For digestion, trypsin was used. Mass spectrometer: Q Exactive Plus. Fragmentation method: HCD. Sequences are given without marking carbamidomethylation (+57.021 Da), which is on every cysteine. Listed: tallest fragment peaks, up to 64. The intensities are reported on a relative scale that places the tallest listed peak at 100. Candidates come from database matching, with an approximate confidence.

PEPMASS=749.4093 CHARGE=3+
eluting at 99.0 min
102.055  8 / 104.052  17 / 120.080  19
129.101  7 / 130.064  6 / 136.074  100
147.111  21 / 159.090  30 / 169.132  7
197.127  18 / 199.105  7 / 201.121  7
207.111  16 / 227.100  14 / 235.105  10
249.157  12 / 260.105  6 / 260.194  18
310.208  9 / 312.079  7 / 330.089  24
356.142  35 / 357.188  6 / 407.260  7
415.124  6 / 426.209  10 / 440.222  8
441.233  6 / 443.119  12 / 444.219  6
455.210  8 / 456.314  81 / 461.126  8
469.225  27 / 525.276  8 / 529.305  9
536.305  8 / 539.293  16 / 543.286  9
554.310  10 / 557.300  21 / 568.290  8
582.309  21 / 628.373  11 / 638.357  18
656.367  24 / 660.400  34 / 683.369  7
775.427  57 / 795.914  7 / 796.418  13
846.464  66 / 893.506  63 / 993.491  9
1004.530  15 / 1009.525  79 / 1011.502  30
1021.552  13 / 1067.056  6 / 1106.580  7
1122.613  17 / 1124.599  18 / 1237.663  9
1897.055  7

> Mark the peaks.
  147.111 y1 +K
  260.194 y2 +I
  456.314 y4 +PV
  660.400 y6 +GF
  775.427 y7 +D
  846.464 y8 +A
  1009.525 y9 +Y
  1122.613 y10 +L
  795.914 y14²⁺
  1067.056 y19²⁺
  357.188 b3 +LGW
  557.300 b5 +TV
  656.367 b6 +V
  1011.502 b9 +PEE
  1237.663 b11 +LL
  129.101 y1-H2O
  440.222 b4-H2O
  539.293 b5-H2O
  638.357 b6-H2O
  993.491 b9-H2O
  1106.580 b10-H2O
  529.305 a5
  628.373 a6
  169.132 int. VP-CO
  197.127 int. VP
  199.105 int. PE-CO
  201.121 int. TV
  207.111 int. YA-CO
  227.100 int. PE
  235.105 int. YA
  310.208 int. PVI
  356.142 int. PEE
  444.219 int. GWTV
  455.210 int. VPEE
  469.225 int. PEEL
  582.309 int. PEELL
  102.055 imm(E)
  120.080 imm(F)
  136.074 imm(Y)
  159.090 imm(W)
  796.418 y14²⁺ 13C

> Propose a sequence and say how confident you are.
LGWTVVPEELLYADGFPVIK
Match confidence: very high
Other candidates: none in contention

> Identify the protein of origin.
Aminotransferase class I/classII large domain-containing protein (AXG93_4472s1000, A0A176VK80), residues 327 to 346.